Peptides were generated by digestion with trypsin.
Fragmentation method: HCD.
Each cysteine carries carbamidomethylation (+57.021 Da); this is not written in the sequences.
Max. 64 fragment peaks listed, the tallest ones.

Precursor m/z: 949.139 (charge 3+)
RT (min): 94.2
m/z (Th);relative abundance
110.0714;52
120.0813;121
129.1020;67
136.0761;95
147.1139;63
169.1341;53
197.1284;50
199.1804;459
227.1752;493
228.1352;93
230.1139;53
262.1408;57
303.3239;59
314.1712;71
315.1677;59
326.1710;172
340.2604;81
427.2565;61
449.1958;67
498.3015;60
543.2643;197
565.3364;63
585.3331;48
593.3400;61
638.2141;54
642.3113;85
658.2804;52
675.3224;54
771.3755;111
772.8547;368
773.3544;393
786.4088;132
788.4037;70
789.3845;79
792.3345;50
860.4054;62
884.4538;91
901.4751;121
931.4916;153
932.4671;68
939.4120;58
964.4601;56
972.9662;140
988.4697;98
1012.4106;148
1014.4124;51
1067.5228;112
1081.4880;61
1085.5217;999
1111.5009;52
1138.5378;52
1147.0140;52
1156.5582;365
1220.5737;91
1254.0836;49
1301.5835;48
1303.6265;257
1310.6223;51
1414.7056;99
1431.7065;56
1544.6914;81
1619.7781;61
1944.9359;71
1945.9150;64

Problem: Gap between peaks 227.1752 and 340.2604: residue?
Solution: The distance between the peaks is 113.0852, which fits the residue mass of leucine or isoleucine (L/I), 113.0841.

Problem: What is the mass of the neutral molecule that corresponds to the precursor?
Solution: The m/z less the proton mass (1.00728), all multiplied by 3, is 2844.395 Da.

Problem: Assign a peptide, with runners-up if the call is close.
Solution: IILNSSCLPVESTQFAPSDSNSHTLK (prob. 0.99)

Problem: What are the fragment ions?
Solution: imm H at 110.0714 | imm F at 120.0813 | y1-H2O at 129.1020 | y1 at 147.1139 | internal PV-CO at 169.1341 | internal PV at 197.1284 | a2 at 199.1804 | b2 at 227.1752 | internal LN at 228.1352 | internal TQ at 230.1139 | internal LNS at 315.1677 | internal PVE at 326.1710 | b3 at 340.2604 | y4 at 498.3015 | y10++ at 543.2643 | y5 at 585.3331 | internal PVESTQ at 642.3113 | b7-NH3 at 771.3755 | y7 at 786.4088 | b7 at 788.4037 | b8-NH3 at 884.4538 | b8 at 901.4751 | y18-NH3++ at 964.4601 | y18++ at 972.9662 | y9 at 988.4697 | y10-H2O at 1067.5228 | y10 at 1085.5217 | y11-H2O at 1138.5378 | y11 at 1156.5582 | y24-NH3++ at 1301.5835 | y12 at 1303.6265 | b13 at 1414.7056 | y13 at 1431.7065 | y15 at 1619.7781 | b18 at 1944.9359

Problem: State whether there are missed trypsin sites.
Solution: No, none.

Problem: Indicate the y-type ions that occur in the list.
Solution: y1, y4, y5, y7, y9, y10, y11, y12, y13, y15 and y18.